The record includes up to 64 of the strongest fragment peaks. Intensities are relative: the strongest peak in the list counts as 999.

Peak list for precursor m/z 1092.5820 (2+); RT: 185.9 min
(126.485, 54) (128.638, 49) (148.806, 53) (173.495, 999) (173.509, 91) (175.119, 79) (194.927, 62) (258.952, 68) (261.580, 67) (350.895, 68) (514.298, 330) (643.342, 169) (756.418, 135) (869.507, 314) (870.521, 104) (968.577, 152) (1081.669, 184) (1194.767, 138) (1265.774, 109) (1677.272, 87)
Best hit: LFDENNDAAILVLLEPIER - very high, 99%
Modified residues: none; Chemical formula: C98H158N24O32; Monoisotopic mass: 2183.1474 Da; Matched intensity: 44%; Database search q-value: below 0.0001; Taxon: Mus musculus; Observed mass: 2183.149 Da; Order not fixed by the main ion series: L1-A8, A9-I10, P16-E18
Labelled peaks: 175.12 -> y1, 514.30 -> y4, 643.34 -> y5, 756.42 -> y6, 869.51 -> y7, 968.58 -> y8, 1081.67 -> y9, 1265.77 -> y11

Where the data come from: Organism(s): Mus musculus. Proteolysis was carried out with trypsin. Tandem mass spectra were obtained on Orbitrap Fusion Lumos by means of HCD fragmentation.